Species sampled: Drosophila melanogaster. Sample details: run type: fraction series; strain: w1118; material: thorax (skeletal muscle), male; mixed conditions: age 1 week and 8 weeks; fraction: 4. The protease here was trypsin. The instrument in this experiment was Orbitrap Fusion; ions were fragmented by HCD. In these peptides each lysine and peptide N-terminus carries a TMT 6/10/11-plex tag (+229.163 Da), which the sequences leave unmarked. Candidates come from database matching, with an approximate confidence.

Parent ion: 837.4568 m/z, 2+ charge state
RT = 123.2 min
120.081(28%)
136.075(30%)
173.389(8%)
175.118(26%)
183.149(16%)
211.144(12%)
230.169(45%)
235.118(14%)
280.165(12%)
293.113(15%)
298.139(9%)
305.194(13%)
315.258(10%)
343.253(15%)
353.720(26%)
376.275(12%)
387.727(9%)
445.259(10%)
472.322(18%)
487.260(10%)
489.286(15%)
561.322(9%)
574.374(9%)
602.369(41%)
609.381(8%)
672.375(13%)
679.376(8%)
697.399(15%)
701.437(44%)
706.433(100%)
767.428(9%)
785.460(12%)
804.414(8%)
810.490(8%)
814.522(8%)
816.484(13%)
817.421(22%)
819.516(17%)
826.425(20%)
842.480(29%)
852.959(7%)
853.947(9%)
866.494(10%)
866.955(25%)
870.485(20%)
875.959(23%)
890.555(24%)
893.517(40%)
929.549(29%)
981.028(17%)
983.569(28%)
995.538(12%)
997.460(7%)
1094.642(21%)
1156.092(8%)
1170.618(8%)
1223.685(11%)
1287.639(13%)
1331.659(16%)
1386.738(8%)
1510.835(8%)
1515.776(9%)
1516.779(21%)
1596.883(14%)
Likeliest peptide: LFNYVEYEVLR [99%]
Chemical formula: C77[13C]4H121N16[15N]O21
Calculated monoisotopic mass: 1672.9027 Da
Mass error: -2.2 ppm
Cleavages seen: 6 of 10
Stretches of unproven order: F2-Y4, Y7-E8, V9-L10
Assigned peaks:
- 175.118: y1
- 679.376: y5
- 1331.659: y10
- 343.253: b1
- 767.428: b4
- 866.494: b5
- 995.538: b6
- 1287.639: b8
- 315.258: a1
- 120.081: imm(F)
- 136.075: imm(Y)
- 230.169: whole tag